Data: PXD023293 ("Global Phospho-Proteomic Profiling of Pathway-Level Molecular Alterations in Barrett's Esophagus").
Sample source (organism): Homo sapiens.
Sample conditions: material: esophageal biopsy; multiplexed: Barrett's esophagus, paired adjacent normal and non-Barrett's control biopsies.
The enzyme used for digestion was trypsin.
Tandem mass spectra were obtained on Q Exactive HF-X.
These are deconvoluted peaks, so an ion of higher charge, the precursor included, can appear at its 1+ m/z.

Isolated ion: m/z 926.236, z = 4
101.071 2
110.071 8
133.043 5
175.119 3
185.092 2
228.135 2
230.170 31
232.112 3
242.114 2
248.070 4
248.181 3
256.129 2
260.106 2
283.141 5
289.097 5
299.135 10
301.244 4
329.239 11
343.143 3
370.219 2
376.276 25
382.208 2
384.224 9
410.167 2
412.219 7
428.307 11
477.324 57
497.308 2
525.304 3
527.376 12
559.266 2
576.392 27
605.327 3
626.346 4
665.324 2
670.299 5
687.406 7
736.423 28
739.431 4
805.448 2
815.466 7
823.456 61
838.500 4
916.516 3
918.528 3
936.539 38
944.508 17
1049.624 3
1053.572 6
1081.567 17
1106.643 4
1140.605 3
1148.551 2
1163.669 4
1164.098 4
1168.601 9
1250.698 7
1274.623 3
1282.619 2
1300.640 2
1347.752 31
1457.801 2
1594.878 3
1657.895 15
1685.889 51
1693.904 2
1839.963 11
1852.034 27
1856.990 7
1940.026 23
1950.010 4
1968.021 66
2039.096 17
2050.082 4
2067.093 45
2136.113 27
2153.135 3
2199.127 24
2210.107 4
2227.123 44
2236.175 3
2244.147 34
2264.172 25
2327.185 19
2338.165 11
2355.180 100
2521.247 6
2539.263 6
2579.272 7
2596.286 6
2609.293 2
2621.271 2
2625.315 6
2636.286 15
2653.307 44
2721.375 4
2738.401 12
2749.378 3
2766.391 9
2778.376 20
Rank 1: [TMT6plex]-VVVC[Carbamidomethyl]QEHSC[Carbamidomethyl]K[TMT6plex]PGQVC[Carbamidomethyl]QPSGGILSC[Carbamidomethyl]VTK[TMT6plex] 0.99
Mods: a TMT 6/10/11-plex tag on the N-terminus, carbamidomethylation on C4, carbamidomethylation on C9, a TMT 6/10/11-plex tag on K10, carbamidomethylation on C15, carbamidomethylation on C24 and a TMT 6/10/11-plex tag on K27 | Formula: C148[13C]12H268N41[15N]3O47S4 | Bond coverage: 24 of 26 | Protein: IgGFc-binding protein (FCGBP, Q9Y6R7) | Protein's organism: Homo sapiens | Neutral mass: 3700.915 Da | Order not fixed by the main ion series: C9-K10, P11-G12
Assigned peaks: imm Q at 101.071, imm H at 110.071, imm C(cam) at 133.043, PS internal at 185.092, QV internal at 228.135, intact tag at 230.170, VC[Carbamidomethyl]-CO internal at 232.112, PSG internal at 242.114, SC[Carbamidomethyl] internal at 248.070, VC[Carbamidomethyl] internal at 260.106, PGQ internal at 283.141, C[Carbamidomethyl]Q internal at 289.097, PSGG internal at 299.135, a1 at 301.244, b1 at 329.239, y1 at 376.276, PGQV internal at 382.208, PSGGI internal at 412.219, b2 at 428.307, y2 at 477.324, PSGGIL internal at 525.304, b3 at 527.376, y3 at 576.392, SC[Carbamidomethyl]K[TMT6plex] internal at 605.327, PGQVC[Carbamidomethyl]Q internal at 670.299, b4 at 687.406, y4 at 736.423, y5-H2O at 805.448, b5 at 815.466, y5 at 823.456, a6 at 916.516, y6-H2O at 918.528, y6 at 936.539, b6 at 944.508, y7 at 1049.624, a7 at 1053.572, b7 at 1081.567, y8 at 1106.643, a8 at 1140.605, y9 at 1163.669, b8 at 1168.601, y10 at 1250.698, y11 at 1347.752, y12-H2O at 1457.801, a10 at 1657.895, b10 at 1685.889, b12 at 1839.963, a13 at 1940.026, b13-H2O at 1950.010, b13 at 1968.021, a14 at 2039.096, b14 at 2067.093, a15 at 2199.127, b15-NH3 at 2210.107, b15 at 2227.123, a16 at 2327.185, b16-NH3 at 2338.165, b16 at 2355.180, b18-H2O at 2521.247, b18 at 2539.263, b19-NH3 at 2579.272, b19 at 2596.286, a20 at 2625.315, b20-NH3 at 2636.286, b20 at 2653.307, a21 at 2738.401, b21-NH3 at 2749.378, b21 at 2766.391